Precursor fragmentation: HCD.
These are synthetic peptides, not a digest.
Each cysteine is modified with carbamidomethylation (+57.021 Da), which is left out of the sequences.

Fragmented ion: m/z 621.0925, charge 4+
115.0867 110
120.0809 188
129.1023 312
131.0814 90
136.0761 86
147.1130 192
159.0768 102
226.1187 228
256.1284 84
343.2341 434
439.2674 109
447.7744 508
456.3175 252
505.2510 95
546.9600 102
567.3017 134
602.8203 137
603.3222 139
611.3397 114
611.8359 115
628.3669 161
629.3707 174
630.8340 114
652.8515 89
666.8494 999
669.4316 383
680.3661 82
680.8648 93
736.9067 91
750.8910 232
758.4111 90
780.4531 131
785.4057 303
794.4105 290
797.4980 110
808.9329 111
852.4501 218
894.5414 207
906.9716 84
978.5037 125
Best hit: KLLESQEPAHAQPASPQNVLPVK 90%
Monoisotopic mass: 2480.3387 Da | Intensity explained: 68% | Cleavages seen: 9 of 22 | Observed mass: 2480.341 Da | Stretches of unproven order: K1-H10, P13-A14, P16-Q17, N18-V19, P21-V22
Assigned peaks:
y(1)-H2O 129.1023
internal-AS-CO 131.0814
y(1) 147.1130
internal-AS 159.0768
internal-QP 226.1187
internal-PAS 256.1284
y(3) 343.2341
y(8)++ 447.7744
y(4) 456.3175
internal-PAHAQ 505.2510
b(10)++ 567.3017
b(11)++ 602.8203
b(11)++ isotope 603.3222
b(12)++ 666.8494
y(6) 669.4316
b(14)++ 750.8910
b(15)-H2O++ 785.4057
b(15)++ 794.4105
y(8) 894.5414
b(17)++ 906.9716